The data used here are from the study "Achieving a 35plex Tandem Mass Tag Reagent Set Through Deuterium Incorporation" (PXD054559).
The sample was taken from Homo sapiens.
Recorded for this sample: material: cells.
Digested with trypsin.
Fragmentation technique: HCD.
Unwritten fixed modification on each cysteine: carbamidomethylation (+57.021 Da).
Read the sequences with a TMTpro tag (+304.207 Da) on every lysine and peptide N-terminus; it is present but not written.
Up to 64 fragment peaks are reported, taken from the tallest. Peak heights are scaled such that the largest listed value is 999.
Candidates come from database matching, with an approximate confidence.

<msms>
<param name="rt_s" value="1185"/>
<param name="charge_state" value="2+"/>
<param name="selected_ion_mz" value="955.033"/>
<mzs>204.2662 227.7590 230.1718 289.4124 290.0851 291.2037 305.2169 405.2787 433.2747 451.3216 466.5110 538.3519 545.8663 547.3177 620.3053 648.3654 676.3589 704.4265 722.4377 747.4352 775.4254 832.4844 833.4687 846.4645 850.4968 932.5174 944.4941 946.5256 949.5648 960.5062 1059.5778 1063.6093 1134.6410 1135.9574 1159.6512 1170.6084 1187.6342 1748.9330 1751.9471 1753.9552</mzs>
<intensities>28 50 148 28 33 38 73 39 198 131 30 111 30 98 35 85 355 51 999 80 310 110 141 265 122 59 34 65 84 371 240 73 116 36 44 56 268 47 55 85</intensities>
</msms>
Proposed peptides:
1. QNEVANVQPSSK [99%]
Modified residues: only the fixed ones
Matched intensity: 86%
Bond coverage: 10 of 11
Precursor neutral mass: 1908.051 Da
Stretches of unproven order: P9-S10
Annotation: 722.4377: y4; 960.5062: b6; 676.3589: b3; 775.4254: b4; 1187.6342: b8; 846.4645: b5; 1059.5778: b7; 433.2747: b1; 833.4687: y5-NH3; 451.3216: y1; 850.4968: y5; 1134.6410: y8; 538.3519: y2; 832.4844: y5-H2O; 547.3177: b2; 648.3654: a3; 949.5648: y6; 747.4352: a4; 1063.6093: y7; 305.2169: tag ion; 946.5256: parent-NH3^2+; 932.5174: a6; 1170.6084: b8-NH3; 704.4265: y4-H2O; 405.2787: a1